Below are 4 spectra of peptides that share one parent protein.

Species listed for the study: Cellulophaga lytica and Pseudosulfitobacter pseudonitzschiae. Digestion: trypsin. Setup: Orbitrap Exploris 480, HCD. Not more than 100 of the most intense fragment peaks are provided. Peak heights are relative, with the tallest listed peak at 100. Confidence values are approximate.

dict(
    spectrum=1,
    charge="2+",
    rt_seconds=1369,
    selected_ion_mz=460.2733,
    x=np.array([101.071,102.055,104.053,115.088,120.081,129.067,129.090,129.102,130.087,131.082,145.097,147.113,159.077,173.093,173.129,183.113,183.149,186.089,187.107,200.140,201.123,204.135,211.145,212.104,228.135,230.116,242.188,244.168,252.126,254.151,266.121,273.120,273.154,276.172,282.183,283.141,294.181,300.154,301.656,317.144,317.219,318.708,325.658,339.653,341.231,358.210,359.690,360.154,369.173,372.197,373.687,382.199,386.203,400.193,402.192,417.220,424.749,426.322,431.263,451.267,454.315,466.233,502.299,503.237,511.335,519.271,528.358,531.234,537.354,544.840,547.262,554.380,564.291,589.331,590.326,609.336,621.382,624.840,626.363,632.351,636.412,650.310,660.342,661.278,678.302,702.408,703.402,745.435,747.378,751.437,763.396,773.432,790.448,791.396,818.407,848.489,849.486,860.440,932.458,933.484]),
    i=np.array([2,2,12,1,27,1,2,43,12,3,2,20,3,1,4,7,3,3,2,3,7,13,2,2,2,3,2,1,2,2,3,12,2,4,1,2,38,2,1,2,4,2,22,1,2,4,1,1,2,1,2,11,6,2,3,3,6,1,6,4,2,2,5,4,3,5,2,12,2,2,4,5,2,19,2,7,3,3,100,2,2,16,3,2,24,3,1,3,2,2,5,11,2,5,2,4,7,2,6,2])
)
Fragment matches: 147.113 (y1+ +K); 294.181 (y2+ +F); 466.233 (y4+ +GD); 341.231 (b3+ +RIA); 454.315 (b4+ +L); 511.335 (b5+ +G); 626.363 (b6+ +D); 773.432 (b7+ +F); 129.102 (y1-H2O+); 130.087 (y1-NH3+); 276.172 (y2-H2O+); 609.336 (b6-NH3+); 426.322 (a4+); 745.435 (a7+); 451.267 (p-H2O++); 120.081 (imm(F))
Top candidate: RIALGDFK, probable
Likely co-fragmented peptide: MNREFLSANIKG [z=3] - 204.135 (y2+); 317.219 (y3+); 402.192 (b3+); 431.263 (y4+); 502.299 (y5+); 531.234 (b4+); 589.331 (y6+); 678.302 (b5+); 849.486 (y8+)

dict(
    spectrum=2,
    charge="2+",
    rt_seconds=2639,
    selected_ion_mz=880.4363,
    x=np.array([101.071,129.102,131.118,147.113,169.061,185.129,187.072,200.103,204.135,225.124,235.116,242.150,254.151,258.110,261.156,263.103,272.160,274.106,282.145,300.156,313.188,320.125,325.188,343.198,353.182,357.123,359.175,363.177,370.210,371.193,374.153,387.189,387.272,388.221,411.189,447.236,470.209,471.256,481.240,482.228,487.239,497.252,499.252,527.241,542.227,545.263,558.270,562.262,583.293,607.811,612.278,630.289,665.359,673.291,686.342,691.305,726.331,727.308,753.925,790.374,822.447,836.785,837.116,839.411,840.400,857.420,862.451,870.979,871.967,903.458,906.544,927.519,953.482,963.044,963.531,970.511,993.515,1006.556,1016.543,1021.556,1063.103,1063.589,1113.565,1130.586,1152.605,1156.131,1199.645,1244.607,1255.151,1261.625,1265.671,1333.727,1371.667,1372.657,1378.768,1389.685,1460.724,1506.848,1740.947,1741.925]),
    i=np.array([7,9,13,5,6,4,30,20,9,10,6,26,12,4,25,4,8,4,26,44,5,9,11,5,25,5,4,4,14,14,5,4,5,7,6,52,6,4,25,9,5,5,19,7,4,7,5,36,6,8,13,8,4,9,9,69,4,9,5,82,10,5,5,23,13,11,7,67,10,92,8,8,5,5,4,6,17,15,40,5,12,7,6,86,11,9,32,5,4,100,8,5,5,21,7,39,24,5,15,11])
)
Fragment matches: 147.113 (y1+ +K); 204.135 (y2+ +G); 261.156 (y3+ +G); 447.236 (y4+ +W); 562.262 (y5+ +D); 691.305 (y6+ +E); 790.374 (y7+ +V); 903.458 (y8+ +L); 1016.543 (y9+ +L); 1130.586 (y10+ +N); 1261.625 (y11+ +M); 1389.685 (y12+ +Q); 1460.724 (y13+ +A); 187.072 (b2+ +EG); 300.156 (b3+ +L); 371.193 (b4+ +A); 499.252 (b5+ +Q); 630.289 (b6+ +M); 857.420 (b8+ +NL); 970.511 (b9+ +L); 129.102 (y1-H2O+); 673.291 (y6-H2O+); 1113.565 (y10-NH3+); 1244.607 (y11-NH3+); 1371.667 (y12-H2O+); 1372.657 (y12-NH3+); 686.342 (y12-H2O++); 169.061 (b2-H2O+); 282.145 (b3-H2O+); 353.182 (b4-H2O+); 481.240 (b5-H2O+); 482.228 (b5-NH3+); 612.278 (b6-H2O+); 726.331 (b7-H2O+); 727.308 (b7-NH3+); 839.411 (b8-H2O+); 840.400 (b8-NH3+); 953.482 (b9-NH3+); 272.160 (a3+); 343.198 (a4+); 471.256 (a5+); 185.129 (int(LA)); 200.103 (int(AQ)); 242.150 (int(GLA)); 313.188 (int(LAQ)); 359.175 (int(MNL)); 370.210 (int(GLAQ)); 374.153 (int(QMN)); 101.071 (imm(Q))
Top candidate: EGLAQMNLLVEDWGGK, secure

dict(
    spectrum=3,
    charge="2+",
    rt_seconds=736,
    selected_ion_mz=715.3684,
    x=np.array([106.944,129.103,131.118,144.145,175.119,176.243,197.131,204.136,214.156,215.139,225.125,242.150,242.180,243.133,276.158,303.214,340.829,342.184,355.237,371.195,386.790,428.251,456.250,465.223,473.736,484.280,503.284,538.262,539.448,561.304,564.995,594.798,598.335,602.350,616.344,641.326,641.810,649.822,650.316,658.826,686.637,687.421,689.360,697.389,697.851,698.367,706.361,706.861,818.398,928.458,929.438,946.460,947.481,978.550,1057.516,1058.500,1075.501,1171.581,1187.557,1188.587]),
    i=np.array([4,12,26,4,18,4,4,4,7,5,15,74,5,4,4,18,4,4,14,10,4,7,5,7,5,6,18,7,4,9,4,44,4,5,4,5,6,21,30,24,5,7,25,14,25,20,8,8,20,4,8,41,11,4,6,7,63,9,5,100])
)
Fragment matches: 175.119 (y1+ +R); 303.214 (y2+ +K); 561.304 (y4+ +EE); 689.360 (y5+ +Q); 818.398 (y6+ +E); 946.460 (y7+ +Q); 473.736 (y7++); 1075.501 (y8+ +E); 538.262 (y8++); 1188.587 (y9+ +L); 594.798 (y9++); 658.826 (y10++ +Q); 242.150 (b2+ +LQ); 355.237 (b3+ +L); 484.280 (b4+ +E); 928.458 (y7-H2O+); 929.438 (y7-NH3+); 465.223 (y7-NH3++); 649.822 (y10-H2O++); 650.316 (y10-NH3++); 225.125 (b2-NH3+); 214.156 (a2+); 706.361 (p-H2O++); 706.861 (p-NH3++); 215.139 (int(LE-CO)); 243.133 (int(LE)); 371.195 (int(QLE))
Top candidate: LQLEQEQEEKR, secure

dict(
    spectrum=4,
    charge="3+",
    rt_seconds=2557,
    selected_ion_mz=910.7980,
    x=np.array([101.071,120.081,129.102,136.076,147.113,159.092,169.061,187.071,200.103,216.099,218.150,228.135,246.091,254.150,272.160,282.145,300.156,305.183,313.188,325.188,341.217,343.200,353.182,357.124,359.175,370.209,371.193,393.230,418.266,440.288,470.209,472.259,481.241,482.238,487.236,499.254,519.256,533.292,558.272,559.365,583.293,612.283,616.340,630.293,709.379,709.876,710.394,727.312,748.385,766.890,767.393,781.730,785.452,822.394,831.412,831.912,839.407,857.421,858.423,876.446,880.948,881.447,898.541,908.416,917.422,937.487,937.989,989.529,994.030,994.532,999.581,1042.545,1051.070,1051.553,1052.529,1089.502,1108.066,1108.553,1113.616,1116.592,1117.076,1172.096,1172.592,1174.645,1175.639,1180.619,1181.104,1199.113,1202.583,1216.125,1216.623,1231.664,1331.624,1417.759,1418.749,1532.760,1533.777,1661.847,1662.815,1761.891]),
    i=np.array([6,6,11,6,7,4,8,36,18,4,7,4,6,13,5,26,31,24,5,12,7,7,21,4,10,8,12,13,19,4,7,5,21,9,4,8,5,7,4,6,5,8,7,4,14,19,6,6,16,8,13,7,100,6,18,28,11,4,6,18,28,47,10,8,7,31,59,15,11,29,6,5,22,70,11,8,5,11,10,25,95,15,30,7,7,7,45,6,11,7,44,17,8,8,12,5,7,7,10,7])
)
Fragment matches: 147.113 (y1+ +K); 218.150 (y2+ +A); 305.183 (y3+ +S); 418.266 (y4+ +I); 533.292 (y5+ +D); 748.385 (y7+ +SQ); 876.446 (y8+ +Q); 989.529 (y9+ +I); 1174.645 (y11+ +GK); 1231.664 (y12+ +G); 616.340 (y12++); 1417.759 (y13+ +W); 709.379 (y13++); 1532.760 (y14+ +D); 766.890 (y14++); 831.412 (y15++ +E); 880.948 (y16++ +V); 937.487 (y17++ +L); 994.030 (y18++ +L); 1216.125 (y22++); 187.071 (b2+ +EG); 300.156 (b3+ +L); 371.193 (b4+ +A); 499.254 (b5+ +Q); 630.293 (b6+ +M); 857.421 (b8+ +NL); 129.102 (y1-H2O+); 858.423 (y8-H2O+); 1042.545 (y19-NH3++); 1108.066 (y20-NH3++); 1172.096 (y21-NH3++); 169.061 (b2-H2O+); 282.145 (b3-H2O+); 353.182 (b4-H2O+); 481.241 (b5-H2O+); 612.283 (b6-H2O+); 727.312 (b7-NH3+); 839.407 (b8-H2O+); 1051.553 (b10-H2O+); 272.160 (a3+); 343.200 (a4+); 200.103 (int(AQ)); 216.099 (int(QS)); 228.135 (int(NL)); 246.091 (int(MN)); 313.188 (int(LAQ)); 341.217 (int(NLL)); 359.175 (int(MNL)); 370.209 (int(GLAQ)); 440.288 (int(NLLV)); 472.259 (int(MNLL)); 487.236 (int(QMNL)); 101.071 (imm(Q)); 159.092 (imm(W)); 709.876 (y13++ M+1); 767.393 (y14++ M+1); 831.912 (y15++ M+1); 881.447 (y16++ M+1); 937.989 (y17++ M+1); 1172.592 (y21-NH3++ M+1); 1175.639 (y11+ M+1)
Top candidate: EGLAQMNLLVEDWGGKIQSQDISAK, secure

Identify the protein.
Translation initiation factor IF-2 (infB, F0RCH9, Cellulophaga lytica).

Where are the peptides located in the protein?
LQLEQEQEEKR (80-90), EGLAQMNLLVEDWGGK (569-584), EGLAQMNLLVEDWGGKIQSQDISAK (569-593), RIALGDFK (737-744).

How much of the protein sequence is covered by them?
Covered: 44 of 947 residues = 5%.